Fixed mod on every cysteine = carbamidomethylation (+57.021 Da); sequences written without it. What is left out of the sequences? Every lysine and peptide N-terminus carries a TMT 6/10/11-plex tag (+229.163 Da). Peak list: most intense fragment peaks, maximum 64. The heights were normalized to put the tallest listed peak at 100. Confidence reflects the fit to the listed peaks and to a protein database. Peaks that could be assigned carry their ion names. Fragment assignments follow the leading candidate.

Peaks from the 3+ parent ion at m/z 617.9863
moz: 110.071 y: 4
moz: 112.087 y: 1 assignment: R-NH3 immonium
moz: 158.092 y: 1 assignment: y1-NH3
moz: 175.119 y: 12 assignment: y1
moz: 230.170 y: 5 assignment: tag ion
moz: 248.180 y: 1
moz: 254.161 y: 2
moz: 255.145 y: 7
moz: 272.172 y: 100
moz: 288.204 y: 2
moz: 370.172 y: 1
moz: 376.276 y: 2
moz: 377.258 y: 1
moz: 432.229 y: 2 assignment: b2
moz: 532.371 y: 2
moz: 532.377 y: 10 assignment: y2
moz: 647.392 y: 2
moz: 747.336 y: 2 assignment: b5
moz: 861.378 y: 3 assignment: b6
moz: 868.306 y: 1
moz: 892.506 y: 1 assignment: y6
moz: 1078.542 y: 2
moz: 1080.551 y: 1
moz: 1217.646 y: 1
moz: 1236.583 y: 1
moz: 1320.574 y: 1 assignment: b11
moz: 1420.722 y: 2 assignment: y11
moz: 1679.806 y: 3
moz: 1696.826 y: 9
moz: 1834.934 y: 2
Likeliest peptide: SDADENVSASDKR (prob. 99%)
Modifications: only the fixed ones | Calculated monoisotopic mass: 1850.9376 Da | Mass error: -0.3 ppm | Protein: DNA repair protein RAD50 (RAD50, Q92878) | Position in protein: 1167-1179 | Organism: Homo sapiens | Measured neutral mass: 1850.937 Da

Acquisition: Organism(s): Homo sapiens. Sample details: material: esophageal biopsy; multiplexed: Barrett's esophagus, paired adjacent normal and non-Barrett's control biopsies. The proteins were cleaved with trypsin. Spectra were acquired on Q Exactive HF-X. The software merged each recognised isotope cluster into one peak at charge 1.